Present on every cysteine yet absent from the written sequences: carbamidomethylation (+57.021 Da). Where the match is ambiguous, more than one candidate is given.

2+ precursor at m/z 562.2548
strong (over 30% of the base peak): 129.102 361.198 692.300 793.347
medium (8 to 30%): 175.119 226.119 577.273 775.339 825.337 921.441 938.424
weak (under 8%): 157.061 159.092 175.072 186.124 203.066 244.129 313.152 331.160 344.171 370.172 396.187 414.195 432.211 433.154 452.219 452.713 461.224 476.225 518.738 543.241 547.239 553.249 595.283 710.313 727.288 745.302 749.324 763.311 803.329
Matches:
#1 SDKTDTDWR - 99%
Chemical formula: C46H70N14O19 | Calculated mass: 1122.4942 Da | Share of listed intensity explained: 71% | Cleavages seen: 8 of 8 | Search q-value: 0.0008 | Protein match: Eukaryotic translation initiation factor 4B (EIF4B, P23588) | Residues: 192-200 | Species: Homo sapiens | Measured neutral mass: 1122.495 Da | Cleavage: one end was not made by the enzyme | Stretches of unproven order: none
Ion assignments:
m/z 175.119: y1 +R
m/z 361.198: y2 +W
m/z 476.225: y3 +D
m/z 577.273: y4 +T
m/z 692.300: y5 +D
m/z 793.347: y6 +T
m/z 921.441: y7 +K
m/z 461.224: y7 2+
m/z 518.738: y8 2+ +D
m/z 203.066: b2 +SD
m/z 331.160: b3 +K
m/z 432.211: b4 +T
m/z 547.239: b5 +D
m/z 763.311: b7 +TD
m/z 344.171: y2-NH3
m/z 775.339: y6-H2O
m/z 452.219: y7-H2O 2+
m/z 452.713: y7-NH3 2+
m/z 313.152: b3-H2O
m/z 414.195: b4-H2O
m/z 745.302: b7-H2O
m/z 175.072: a2
m/z 553.249: prec-H2O 2+
m/z 244.129: int(DK)
m/z 433.154: int(TDTD)
m/z 159.092: immonium W

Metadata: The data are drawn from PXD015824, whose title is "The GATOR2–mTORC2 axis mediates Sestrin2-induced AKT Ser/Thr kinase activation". The sample derives from Homo sapiens. The proteins were cleaved with trypsin. Note that the data were acquired on Orbitrap Fusion with HCD fragmentation.